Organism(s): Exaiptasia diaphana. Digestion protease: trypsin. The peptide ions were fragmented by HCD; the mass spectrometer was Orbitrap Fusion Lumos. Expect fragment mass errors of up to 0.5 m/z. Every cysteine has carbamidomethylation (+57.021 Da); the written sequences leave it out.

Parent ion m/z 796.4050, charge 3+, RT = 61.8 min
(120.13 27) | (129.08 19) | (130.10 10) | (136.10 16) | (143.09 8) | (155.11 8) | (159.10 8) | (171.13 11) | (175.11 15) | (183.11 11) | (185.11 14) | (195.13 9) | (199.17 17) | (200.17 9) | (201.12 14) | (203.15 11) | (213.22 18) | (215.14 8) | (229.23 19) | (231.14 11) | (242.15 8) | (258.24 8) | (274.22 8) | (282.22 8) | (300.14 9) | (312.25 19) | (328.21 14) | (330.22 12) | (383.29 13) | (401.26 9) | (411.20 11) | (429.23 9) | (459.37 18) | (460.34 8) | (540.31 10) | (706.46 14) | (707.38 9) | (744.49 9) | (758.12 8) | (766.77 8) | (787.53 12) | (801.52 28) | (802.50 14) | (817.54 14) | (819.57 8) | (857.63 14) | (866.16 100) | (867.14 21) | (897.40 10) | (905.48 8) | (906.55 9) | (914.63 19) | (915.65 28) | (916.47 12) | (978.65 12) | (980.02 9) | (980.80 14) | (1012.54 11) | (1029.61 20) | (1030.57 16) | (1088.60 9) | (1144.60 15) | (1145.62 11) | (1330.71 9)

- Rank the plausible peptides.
  - ETVVEVPTTTWDDIGGLDGVKR	near certain, 99%

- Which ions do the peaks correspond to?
  y1 (175.11), y4 (459.37), y7 (744.49), y8 (801.52), y9 (914.63), y11 (1144.60), y12 (1330.71), y14(2+) (766.77), y15(2+) (817.54), y16(2+) (866.16), y17(2+) (915.65), y18(2+) (980.02), b2 (231.14), b3 (330.22), b4 (429.23), b4(2+) (215.14), y10-NH3 (1012.54), y14-H2O(2+) (758.12), y17-H2O(2+) (906.55), b2-H2O (213.22), b3-H2O (312.25), b4-H2O (411.20), b5-H2O (540.31), a2 (203.15), a4 or y8(2+) (401.26), imm(W) (159.10), y4 isotope (460.34), y8 isotope (802.50), y11 isotope (1145.62)

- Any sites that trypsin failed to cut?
  Count: 1. Location: after K21.